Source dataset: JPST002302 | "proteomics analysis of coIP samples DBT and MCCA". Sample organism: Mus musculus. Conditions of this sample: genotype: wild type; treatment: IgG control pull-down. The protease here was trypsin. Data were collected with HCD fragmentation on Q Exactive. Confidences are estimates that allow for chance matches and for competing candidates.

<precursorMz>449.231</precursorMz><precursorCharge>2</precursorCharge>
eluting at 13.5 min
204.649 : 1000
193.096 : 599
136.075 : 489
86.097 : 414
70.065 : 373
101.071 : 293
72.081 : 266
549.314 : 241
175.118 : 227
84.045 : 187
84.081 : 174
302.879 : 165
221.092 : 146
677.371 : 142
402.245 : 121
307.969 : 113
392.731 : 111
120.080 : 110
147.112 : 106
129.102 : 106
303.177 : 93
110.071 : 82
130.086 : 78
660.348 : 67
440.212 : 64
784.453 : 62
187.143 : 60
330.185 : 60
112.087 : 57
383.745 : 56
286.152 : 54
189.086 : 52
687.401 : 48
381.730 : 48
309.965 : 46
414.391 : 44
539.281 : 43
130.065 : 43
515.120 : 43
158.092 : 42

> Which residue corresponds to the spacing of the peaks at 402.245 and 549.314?
The observed gap, 147.069, agrees with the residue mass of phenylalanine (F), 147.068.

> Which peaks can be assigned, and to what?
ion	m/z
y1 +R	175.118
y2 +Q	303.177
y3 +V	402.245
y4 +F	549.314
y5 +Q	677.371
b2 +GY	221.092
y1-NH3	158.092
y2-NH3	286.152
y5-NH3	660.348
a2	193.096
immonium V	72.081
immonium Q-NH3	84.045
immonium Q	101.071
immonium R-NH3	112.087
immonium F	120.080
immonium Y	136.075

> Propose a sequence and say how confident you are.
GYQFVQR [firm]

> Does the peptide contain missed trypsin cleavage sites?
No, none.

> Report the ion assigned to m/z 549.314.
What appears at m/z 549.314 is y4, namely the last 4 residues (FVQR), charge 1+.